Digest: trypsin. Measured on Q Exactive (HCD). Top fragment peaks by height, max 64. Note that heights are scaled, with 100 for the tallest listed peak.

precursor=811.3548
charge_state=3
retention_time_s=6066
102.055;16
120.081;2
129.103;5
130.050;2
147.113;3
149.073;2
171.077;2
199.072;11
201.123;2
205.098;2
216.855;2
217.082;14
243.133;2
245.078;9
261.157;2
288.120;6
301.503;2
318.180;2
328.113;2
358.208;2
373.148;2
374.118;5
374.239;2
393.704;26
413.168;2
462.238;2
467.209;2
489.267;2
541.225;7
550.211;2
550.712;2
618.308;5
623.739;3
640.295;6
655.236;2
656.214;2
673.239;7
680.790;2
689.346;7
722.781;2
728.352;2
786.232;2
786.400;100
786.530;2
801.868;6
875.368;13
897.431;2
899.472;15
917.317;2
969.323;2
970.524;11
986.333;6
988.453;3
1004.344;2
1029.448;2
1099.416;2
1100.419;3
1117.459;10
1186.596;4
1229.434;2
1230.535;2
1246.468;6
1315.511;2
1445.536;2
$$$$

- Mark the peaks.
  imm. E	102.055
y1-H2O	129.103
y1	147.113
int SL	201.123
a2	217.082
int LE	243.133
b2	245.078
int SEA	288.120
b3	374.118
y3	374.239
y7++	393.704
int PAED	413.168
y4	489.267
int PAEDQ	541.225
y5	618.308
int PAEDQV	640.295
b6-H2O	655.236
b6-NH3	656.214
b6	673.239
y6	689.346
y7	786.400
y8	899.472
b8	917.317
y9	970.524
b9-H2O	986.333
b9	1004.344
b10-H2O	1099.416
y11	1186.596
b11-NH3	1229.434
b11	1246.468
b13-NH3	1445.536

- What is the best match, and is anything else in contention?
  1. DEEGNQDESLESEALPAEDQVK (99%)